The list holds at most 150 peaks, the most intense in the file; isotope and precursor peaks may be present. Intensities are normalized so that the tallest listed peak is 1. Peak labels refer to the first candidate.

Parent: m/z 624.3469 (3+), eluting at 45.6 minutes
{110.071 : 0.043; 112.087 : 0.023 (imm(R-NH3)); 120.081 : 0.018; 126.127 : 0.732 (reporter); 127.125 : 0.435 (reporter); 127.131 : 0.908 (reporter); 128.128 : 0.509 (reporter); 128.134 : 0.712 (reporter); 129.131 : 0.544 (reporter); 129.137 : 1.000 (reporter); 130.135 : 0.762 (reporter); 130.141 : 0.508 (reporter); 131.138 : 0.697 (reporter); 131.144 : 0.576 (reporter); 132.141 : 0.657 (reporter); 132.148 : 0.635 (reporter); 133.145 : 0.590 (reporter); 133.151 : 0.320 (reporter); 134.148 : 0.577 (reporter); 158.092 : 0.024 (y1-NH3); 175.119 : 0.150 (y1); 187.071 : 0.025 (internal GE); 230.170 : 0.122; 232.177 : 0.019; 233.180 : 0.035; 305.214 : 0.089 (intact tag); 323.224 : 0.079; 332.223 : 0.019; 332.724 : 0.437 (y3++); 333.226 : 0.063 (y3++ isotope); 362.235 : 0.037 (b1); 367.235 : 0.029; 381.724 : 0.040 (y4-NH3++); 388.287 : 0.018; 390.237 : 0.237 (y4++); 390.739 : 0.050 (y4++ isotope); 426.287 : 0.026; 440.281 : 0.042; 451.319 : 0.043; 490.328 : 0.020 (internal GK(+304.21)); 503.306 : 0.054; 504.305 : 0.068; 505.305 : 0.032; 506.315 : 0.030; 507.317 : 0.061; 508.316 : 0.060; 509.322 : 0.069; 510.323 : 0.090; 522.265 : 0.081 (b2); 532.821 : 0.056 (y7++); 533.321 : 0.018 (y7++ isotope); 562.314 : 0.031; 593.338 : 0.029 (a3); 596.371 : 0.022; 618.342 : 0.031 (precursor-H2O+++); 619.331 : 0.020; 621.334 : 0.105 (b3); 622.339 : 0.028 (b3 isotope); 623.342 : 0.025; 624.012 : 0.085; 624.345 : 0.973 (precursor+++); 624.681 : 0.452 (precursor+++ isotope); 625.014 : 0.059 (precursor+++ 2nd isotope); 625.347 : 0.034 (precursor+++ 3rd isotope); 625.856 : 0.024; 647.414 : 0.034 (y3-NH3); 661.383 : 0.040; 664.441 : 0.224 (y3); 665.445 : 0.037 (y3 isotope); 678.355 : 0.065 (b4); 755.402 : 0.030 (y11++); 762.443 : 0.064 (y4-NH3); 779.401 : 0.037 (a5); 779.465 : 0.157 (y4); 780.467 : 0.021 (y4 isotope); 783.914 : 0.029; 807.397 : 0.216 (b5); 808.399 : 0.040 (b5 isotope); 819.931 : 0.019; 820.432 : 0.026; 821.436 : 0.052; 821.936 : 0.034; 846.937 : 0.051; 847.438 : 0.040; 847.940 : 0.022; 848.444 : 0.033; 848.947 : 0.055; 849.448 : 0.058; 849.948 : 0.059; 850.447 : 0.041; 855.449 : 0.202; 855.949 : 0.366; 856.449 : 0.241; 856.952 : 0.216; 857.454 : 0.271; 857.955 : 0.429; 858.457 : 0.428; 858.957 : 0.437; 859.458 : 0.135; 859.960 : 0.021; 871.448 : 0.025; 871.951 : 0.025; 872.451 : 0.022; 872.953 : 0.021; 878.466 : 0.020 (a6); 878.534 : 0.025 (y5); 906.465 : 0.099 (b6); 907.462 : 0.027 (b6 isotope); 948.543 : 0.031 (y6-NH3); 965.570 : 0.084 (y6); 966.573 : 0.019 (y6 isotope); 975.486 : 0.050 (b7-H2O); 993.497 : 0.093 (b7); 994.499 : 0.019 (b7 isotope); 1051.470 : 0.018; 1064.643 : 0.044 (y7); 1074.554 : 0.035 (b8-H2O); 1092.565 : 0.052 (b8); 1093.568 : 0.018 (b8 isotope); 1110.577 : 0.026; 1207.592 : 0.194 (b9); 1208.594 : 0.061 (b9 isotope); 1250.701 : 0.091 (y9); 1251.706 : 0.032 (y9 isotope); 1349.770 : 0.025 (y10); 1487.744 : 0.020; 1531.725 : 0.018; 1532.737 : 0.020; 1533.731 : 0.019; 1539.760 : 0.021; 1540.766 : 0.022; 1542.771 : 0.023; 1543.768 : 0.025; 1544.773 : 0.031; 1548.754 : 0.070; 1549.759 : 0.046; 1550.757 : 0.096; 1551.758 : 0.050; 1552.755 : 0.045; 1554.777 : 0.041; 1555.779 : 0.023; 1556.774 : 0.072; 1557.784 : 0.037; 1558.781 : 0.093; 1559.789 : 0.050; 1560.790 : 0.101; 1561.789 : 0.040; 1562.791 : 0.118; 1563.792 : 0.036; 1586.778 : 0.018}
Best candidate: (+304.21)-GC(+57.02)VGEVSVN(+0.98)GK(+304.21)R
P(correct): 0.99
Precursor mass error: -2.1 ppm | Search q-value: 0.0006 | Protein's organism: Homo sapiens | Order not fixed by the main ion series: G10-K11

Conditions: Species of origin: Homo sapiens. The protease used was trypsin. Precursors were fragmented using HCD; instrument: Orbitrap Exploris 480.